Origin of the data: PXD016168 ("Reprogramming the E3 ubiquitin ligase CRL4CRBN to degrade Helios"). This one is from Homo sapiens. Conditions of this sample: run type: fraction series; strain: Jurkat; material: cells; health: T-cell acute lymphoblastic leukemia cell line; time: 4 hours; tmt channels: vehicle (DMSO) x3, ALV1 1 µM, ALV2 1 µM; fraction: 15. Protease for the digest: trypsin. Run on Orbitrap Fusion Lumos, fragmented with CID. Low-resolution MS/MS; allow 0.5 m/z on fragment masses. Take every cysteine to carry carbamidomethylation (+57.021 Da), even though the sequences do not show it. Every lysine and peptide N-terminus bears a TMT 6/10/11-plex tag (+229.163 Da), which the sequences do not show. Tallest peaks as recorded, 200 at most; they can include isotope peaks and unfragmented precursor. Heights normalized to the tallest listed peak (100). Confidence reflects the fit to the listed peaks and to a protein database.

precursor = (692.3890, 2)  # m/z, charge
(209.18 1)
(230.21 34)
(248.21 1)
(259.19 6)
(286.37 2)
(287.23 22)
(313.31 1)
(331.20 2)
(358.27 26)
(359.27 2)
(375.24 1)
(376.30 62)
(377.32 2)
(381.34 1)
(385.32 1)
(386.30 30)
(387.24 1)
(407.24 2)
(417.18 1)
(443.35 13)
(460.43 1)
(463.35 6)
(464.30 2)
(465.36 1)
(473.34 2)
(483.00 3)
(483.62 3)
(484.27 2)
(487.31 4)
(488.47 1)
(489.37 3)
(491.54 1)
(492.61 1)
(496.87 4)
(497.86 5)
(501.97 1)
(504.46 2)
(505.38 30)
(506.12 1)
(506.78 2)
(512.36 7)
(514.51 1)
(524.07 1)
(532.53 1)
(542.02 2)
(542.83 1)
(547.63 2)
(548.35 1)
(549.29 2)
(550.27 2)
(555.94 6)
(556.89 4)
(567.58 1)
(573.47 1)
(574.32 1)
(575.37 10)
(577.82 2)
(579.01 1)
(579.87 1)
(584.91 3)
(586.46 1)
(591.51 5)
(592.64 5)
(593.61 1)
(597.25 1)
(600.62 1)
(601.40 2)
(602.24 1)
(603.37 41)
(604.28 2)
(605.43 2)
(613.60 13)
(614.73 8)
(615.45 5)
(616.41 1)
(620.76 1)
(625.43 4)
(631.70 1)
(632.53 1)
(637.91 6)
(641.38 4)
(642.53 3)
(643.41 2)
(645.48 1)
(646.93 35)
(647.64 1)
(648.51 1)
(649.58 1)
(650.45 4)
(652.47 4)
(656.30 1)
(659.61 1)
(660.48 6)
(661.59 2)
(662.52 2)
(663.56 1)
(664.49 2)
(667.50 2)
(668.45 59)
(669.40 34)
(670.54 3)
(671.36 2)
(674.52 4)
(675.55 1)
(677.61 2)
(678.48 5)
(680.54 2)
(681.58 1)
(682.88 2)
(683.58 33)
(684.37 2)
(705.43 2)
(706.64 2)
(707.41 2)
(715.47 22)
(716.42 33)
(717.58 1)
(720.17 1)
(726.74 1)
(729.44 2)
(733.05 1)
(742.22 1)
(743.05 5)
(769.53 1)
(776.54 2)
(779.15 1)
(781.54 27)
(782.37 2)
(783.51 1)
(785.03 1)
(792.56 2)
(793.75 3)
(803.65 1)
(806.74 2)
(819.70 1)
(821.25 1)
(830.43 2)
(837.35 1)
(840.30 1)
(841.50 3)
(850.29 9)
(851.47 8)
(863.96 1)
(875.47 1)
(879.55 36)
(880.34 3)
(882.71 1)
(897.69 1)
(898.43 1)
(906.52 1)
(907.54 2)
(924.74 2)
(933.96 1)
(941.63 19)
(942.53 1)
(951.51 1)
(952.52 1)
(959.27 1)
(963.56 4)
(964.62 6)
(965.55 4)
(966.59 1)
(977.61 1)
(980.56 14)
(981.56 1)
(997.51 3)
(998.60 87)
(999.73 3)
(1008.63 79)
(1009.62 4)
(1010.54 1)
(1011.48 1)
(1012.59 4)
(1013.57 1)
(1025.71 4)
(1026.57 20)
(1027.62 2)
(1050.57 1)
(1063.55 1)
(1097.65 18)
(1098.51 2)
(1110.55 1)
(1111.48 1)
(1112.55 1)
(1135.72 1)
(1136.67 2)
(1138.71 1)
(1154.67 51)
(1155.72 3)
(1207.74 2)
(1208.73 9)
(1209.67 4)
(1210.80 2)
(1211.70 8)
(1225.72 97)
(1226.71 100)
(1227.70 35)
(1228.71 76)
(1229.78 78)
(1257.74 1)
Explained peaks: 376.30: y1 +K, 505.38: y2 +E, 668.45: y3 +Y, 781.54: y4 +L, 941.63: y5 +C, 998.60: y6 +G, 1097.65: y7 +V, 287.23: b1 +G, 386.30: b2 +V, 443.35: b3 +G, 603.37: b4 +C, 716.42: b5 +L, 879.55: b6 +Y, 1008.63: b7 +E, 487.31: y2-H2O, 650.45: y3-H2O, 259.19: a1, 575.37: a4, 358.27: a2 or y1-H2O, 980.56: y6-H2O or a7, 683.58: precursor-H2O^2, 377.32: y1 13C, 387.24: b2 13C, 488.47: y2-H2O 13C, 604.28: b4 13C, 717.58: b5 13C, 782.37: y4 13C, 942.53: y5 13C, 999.73: y6 13C, 1009.62: b7 13C, 1098.51: y7 13C
Sequence: GVGCLYEK (prob. 0.99)
Calculated monoisotopic mass: 1382.7634 Da
Mass error: +0.1 ppm
Backbone bonds with an ion: 7 of 7
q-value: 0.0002
Residues the ladder does not order: none